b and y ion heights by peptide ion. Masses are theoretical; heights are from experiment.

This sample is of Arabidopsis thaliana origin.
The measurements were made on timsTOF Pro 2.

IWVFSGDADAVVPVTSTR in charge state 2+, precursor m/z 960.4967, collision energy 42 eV
300.171 47.4 b2+
464.246 30.9 y4+
563.315 34.3 y5+
633.340 31.4 b5+
660.367 100.0 y6+
759.436 38.3 y7+
805.388 12.0 b7+
858.504 45.1 y8+
991.452 26.9 b9+
1044.568 54.8 y10+
1062.489 37.7 b10+
1115.605 34.3 y11+
1161.557 35.4 b11+
1260.626 52.0 b12+
1374.686 75.4 y14+
1521.754 27.4 y15+
1620.823 43.4 y16+

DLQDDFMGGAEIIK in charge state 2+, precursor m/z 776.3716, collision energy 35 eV
229.118 66.7 b2+
373.281 70.9 y3+
472.204 62.9 b4+
502.324 22.1 y4+
573.361 54.0 y5+
587.231 18.3 b5+
630.382 25.8 y6+
687.404 100.0 y7+
734.299 48.4 b6+
818.444 68.1 y8+
865.340 63.4 b7+
922.361 40.4 b8+
965.512 41.3 y9+
1080.539 37.5 y10+
1195.566 77.4 y11+
1323.625 25.3 y12+

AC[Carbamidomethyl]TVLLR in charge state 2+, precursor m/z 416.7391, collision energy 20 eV
288.203 71.2 y2+
401.287 62.7 y3+
432.191 39.2 b4+
500.355 45.1 y4+
601.403 97.4 y5+
761.434 100.0 y6+

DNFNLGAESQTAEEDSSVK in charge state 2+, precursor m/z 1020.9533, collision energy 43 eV
377.146 47.9 b3+
535.272 51.4 y5+
604.273 47.2 b5+
661.294 100.0 b6+
948.406 24.3 b9+
965.442 41.7 y9+
1180.533 72.2 y11+
1309.575 63.9 y12+
1437.634 44.4 y14+

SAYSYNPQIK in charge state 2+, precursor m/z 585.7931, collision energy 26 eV
485.308 61.3 y4+
599.351 100.0 y5+
762.414 67.9 y6+
849.446 65.1 y7+
1012.510 41.5 y8+

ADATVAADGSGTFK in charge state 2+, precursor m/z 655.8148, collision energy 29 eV
359.156 67.2 b4+
452.250 69.7 y4+
596.304 100.0 y6+
711.331 81.5 y7+
782.368 58.0 y8+
853.405 35.3 y9+
952.473 54.6 y10+

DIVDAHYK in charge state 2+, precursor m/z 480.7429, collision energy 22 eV
310.176 59.3 y2+
443.214 62.9 b4+
447.235 52.5 y3+
518.272 60.5 y4+
633.299 100.0 y5+
651.310 44.4 b6+
732.367 50.0 y6+
814.373 77.1 b7+

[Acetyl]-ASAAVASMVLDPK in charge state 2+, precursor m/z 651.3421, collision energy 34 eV
272.124 67.5 b3+
343.161 35.0 b4+
359.193 28.3 y3+
513.267 100.0 b6+
571.345 99.2 y5+
600.299 97.5 b7+
789.417 79.2 y7+
830.408 90.0 b9+
860.455 81.7 y8+
959.523 38.3 y9+
1030.560 35.0 y10+

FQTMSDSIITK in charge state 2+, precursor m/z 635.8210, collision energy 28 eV
248.160 8.4 y2+
361.245 84.0 y3+
508.222 37.4 b4+
561.361 62.6 y5+
763.420 90.1 y7+
894.460 50.4 y8+
995.508 100.0 y9+

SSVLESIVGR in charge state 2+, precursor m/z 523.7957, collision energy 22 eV
274.140 65.8 b3+
387.224 100.0 b4+
531.325 52.6 y5+
660.367 56.3 y6+
773.452 51.1 y7+
815.451 31.1 b8+
872.520 27.4 y8+

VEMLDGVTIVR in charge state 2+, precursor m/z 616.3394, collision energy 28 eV
229.118 100.0 b2+
360.159 76.8 b3+
387.271 77.4 y3+
488.319 71.1 y4+
587.388 53.5 y5+
588.270 73.2 b5+
644.409 68.3 y6+
645.291 39.4 b6+
744.360 59.1 b7+
759.436 29.6 y7+
872.520 95.8 y8+
958.491 16.2 b9+
1003.560 85.9 y9+
1132.603 66.9 y10+

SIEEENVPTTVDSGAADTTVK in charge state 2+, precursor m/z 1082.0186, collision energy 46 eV
588.251 100.0 b5+
634.341 73.0 y6+
702.294 82.0 b6+
762.399 37.1 y8+
801.362 65.2 b7+
964.458 39.3 y10+
1063.527 21.4 y11+
1362.675 37.1 y14+
1575.786 36.5 y16+

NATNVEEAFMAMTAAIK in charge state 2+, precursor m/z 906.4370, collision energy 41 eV
331.234 100.0 y3+
500.246 21.5 b5+
634.359 39.7 y6+
705.396 95.8 y7+
829.369 63.6 b8+
836.437 81.0 y8+
976.437 19.8 b9+
983.505 9.1 y9+
1054.542 93.4 y10+
1312.628 57.0 y12+
1411.696 65.3 y13+

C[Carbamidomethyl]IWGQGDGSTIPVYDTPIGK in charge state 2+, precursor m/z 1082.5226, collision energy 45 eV
414.271 43.6 y4+
515.319 39.2 y5+
517.223 48.8 b4+
630.346 9.2 y6+
793.409 24.8 y7+
989.530 100.0 y9+
1102.614 40.0 y10+
1203.662 14.4 y11+
1347.715 21.2 y13+
1371.636 3.6 b13+
1462.742 12.4 y14+
1519.764 28.8 y15+
1534.699 26.8 b14+